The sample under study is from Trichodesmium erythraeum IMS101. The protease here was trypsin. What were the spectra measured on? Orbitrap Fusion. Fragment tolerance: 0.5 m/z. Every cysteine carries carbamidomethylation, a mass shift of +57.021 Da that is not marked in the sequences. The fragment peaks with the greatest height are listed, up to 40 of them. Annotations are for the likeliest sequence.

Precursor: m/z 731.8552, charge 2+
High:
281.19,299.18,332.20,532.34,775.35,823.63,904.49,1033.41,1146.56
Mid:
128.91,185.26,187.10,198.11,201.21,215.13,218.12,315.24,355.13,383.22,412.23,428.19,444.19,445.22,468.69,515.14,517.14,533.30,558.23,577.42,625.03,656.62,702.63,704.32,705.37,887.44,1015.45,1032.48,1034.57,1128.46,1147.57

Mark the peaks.
218.12 is y2 +AK | 332.20 is y3 +N | 445.22 is y4 +I | 532.34 is y5 +S | 704.32 is y7 +GD | 775.35 is y8 +A | 904.49 is y9 +E | 1033.41 is y10 +E | 517.14 is y10++ | 1146.56 is y11 +L | 315.24 is y3-NH3 | 428.19 is y4-NH3 | 887.44 is y9-NH3 | 1015.45 is y10-H2O | 1128.46 is y11-H2O | 198.11 is b3-H2O | 299.18 is b4-H2O | 412.23 is b5-H2O | 533.30 is y5 M+1 | 705.37 is y7 M+1 | 1034.57 is y10 M+1 | 1147.57 is y11 M+1

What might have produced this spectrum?
GGTTLEEAGDSINAK
ID confidence: confident

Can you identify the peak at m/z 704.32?
Ion y7 is the peak at m/z 704.32: the last 7 residues (GDSINAK), charge 1+.